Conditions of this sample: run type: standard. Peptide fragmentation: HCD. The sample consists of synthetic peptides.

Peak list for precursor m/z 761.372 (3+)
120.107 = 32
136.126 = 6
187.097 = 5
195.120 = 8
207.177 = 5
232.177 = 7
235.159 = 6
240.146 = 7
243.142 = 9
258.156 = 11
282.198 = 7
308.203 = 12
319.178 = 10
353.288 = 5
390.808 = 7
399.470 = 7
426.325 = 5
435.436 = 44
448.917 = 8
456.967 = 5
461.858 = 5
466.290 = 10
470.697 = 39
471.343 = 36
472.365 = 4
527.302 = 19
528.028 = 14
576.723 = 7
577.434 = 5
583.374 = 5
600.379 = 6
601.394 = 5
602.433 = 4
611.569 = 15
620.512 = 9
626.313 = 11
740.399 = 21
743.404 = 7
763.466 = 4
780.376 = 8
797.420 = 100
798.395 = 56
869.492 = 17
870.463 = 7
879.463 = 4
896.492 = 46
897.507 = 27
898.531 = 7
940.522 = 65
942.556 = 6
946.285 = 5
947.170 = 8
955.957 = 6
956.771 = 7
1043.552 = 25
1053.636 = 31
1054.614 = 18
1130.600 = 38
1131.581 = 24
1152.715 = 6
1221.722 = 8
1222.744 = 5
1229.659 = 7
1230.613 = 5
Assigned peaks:
* 319.178 = y3+ +SGR
* 743.404 = b14++
* 798.395 = y15-H2O++
* 780.376 = b7-H2O+
Assignment: GHLYPTEAALVSFVGNC[+57.0215]FSGR
Chance of being right: 60%